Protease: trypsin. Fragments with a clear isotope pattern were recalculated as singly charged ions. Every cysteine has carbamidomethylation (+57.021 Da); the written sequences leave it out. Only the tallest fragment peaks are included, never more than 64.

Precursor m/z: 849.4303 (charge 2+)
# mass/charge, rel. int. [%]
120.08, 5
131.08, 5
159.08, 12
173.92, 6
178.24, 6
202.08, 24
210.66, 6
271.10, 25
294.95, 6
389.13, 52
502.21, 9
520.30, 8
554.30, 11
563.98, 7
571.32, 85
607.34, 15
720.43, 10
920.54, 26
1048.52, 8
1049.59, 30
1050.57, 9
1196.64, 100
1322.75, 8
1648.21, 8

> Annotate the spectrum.
  607.34 y6
  720.43 y7 +L
  920.54 y9 +SL
  1049.59 y10 +E
  159.08 b2 +SA
  389.13 b4 +DD
  502.21 b5 +I
  131.08 a2
  120.08 F immonium

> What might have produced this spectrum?
SADDIFESLLSGSTKK, confident, 99%

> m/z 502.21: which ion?
m/z 502.21 represents b5, namely the first 5 residues (SADDI), charge 1+.

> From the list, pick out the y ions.
y6, y7, y9 and y10.

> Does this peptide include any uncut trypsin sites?
1 left uncut: after K15.